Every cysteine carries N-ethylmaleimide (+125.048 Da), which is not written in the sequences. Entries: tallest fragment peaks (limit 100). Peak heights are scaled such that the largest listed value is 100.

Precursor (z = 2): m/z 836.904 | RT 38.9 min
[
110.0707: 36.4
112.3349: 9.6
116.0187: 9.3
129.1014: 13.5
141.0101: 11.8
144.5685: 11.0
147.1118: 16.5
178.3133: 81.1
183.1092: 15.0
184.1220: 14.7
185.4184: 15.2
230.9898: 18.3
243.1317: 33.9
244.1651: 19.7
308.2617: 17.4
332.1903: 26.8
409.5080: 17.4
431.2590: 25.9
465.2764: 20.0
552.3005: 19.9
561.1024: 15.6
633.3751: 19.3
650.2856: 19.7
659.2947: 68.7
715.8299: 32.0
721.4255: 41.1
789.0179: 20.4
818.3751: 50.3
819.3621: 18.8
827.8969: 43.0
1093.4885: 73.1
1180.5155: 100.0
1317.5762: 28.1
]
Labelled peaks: 147.1118 is y1, 332.1903 is y3, 431.2590 is y4, 818.3751 is y7, 1093.4885 is y10, 1180.5155 is y11, 1317.5762 is y12, 659.2947 is y12++, 715.8299 is y13++, 243.1317 is b2, 129.1014 is y1-H2O, 650.2856 is y12-H2O++, 827.8969 is p-H2O++, 110.0707 is imm. H
Match: LELHSSSTEEEVGQK (confidence 99%)
Formula: C69H113N19O29
Backbone bonds with an ion: 8 of 14
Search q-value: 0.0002
Observed mass: 1671.793 Da
Cleavage: one end was not made by the enzyme
Order taken from the database: L1-E2, S6-T8, G13-Q14

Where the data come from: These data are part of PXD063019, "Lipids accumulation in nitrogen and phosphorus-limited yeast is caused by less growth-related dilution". The study covers Yarrowia lipolytica and Rhodotorula toruloides. Experimental condition: strain: IFO0880; material: cells; method: label-free data-dependent acquisition, Orbitrap Fusion Lumos. Peptides were generated by digestion with trypsin. Fragmentation = HCD.